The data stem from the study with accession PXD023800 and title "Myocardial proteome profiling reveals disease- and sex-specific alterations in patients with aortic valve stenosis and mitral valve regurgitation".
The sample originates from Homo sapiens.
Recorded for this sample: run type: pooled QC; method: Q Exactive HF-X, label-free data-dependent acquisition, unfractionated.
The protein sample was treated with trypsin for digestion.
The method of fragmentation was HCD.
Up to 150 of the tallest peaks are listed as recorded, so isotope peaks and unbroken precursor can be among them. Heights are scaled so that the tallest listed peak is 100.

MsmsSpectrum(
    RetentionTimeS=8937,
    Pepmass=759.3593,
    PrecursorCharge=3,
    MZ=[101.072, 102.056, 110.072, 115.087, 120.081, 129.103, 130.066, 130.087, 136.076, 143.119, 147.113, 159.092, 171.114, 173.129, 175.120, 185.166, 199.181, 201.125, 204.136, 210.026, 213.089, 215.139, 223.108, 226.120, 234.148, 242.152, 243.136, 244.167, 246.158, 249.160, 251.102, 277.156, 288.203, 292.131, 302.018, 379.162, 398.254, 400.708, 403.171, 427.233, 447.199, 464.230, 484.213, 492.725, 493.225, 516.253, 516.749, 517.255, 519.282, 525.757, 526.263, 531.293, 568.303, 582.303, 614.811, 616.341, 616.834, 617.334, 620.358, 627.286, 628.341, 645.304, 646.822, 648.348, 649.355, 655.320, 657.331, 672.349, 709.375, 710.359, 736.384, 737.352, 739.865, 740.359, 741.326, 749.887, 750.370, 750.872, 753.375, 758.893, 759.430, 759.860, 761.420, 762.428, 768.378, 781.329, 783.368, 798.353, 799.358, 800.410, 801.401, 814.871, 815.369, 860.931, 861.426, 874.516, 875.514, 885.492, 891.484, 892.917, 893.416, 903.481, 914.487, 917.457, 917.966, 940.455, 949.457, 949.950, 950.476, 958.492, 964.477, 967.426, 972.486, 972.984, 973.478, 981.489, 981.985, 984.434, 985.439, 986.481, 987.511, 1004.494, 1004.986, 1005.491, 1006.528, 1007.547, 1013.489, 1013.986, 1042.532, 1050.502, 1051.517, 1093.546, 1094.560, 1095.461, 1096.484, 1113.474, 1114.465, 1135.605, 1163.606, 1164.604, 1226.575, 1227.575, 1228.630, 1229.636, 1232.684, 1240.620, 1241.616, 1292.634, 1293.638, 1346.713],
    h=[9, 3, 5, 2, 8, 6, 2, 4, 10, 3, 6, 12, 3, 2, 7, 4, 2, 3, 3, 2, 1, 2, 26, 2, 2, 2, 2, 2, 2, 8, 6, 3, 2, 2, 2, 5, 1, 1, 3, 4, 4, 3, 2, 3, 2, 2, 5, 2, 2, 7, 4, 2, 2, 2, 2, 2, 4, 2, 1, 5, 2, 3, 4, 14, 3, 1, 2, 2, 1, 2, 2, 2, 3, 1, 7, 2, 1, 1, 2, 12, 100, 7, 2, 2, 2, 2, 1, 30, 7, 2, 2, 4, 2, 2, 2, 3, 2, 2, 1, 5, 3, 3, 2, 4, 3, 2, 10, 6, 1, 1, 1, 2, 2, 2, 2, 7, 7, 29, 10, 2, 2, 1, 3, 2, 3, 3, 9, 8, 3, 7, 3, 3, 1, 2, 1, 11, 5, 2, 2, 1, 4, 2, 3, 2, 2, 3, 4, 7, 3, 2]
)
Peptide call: SYQLRPGTM[+15.9949]IEWGNYW[+31.9898]AR - 45%; else SYQLRP[+15.9949]GTMIEWGNYW[+31.9898]AR - 40%
Organism: Homo sapiens
Fragment assignments (first sequence): 175.120 (y1); 246.158 (y2); 464.230 (y3); 627.286 (y4); 741.326 (y5); 798.353 (y6); 984.434 (y7); 492.725 (y7++); 1113.474 (y8); 1226.575 (y9); 814.871 (y13++); 892.917 (y14++); 949.457 (y15++); 1013.489 (y16++); 251.102 (b2); 379.162 (b3); 648.348 (b5); 903.481 (b8); 1050.502 (b9); 525.757 (b9++); 1163.606 (b10); 582.303 (b10++); 1292.634 (b11); 646.822 (b11++); 739.865 (b12++); 768.378 (b13++); 447.199 (y3-NH3); 781.329 (y6-NH3); 967.426 (y7-NH3); 484.213 (y7-NH3++); 1095.461 (y8-H2O); 917.457 (y15-CH4SO++); 940.455 (y15-H2O++); 981.489 (y16-CH4SO++); 1004.494 (y16-H2O++); 1004.986 (y16-NH3++); 516.749 (b9-H2O++); 1228.630 (b11-CH4SO); 223.108 (a2); 620.358 (a5); 1135.605 (a10); 215.139 (int(IE-CO)); 242.152 (int(QL)); 243.136 (int(IE)); 292.131 (int(YQ)); 398.254 (int(QLR)); 516.253 (int(PGTM[+15.9949]I)); 101.072 (imm Q); 102.056 (imm E); 136.076 (imm Y); 159.092 (imm W); 493.225 (y7++ iso1); 517.255 (b9-H2O++ iso1); 526.263 (b9++ iso1); 649.355 (b5 iso1); 799.358 (y6 iso1); 815.369 (y13++ iso1); 893.416 (y14++ iso1); 917.966 (y15-CH4SO++ iso1); 981.985 (y16-CH4SO++ iso1); 985.439 (y7 iso1); 1005.491 (y16-NH3++ iso1); 1013.986 (y16++ iso1); 1164.604 (b10 iso1); 1227.575 (y9 iso1); 1229.636 (b11-CH4SO iso1); 1293.638 (b11 iso1)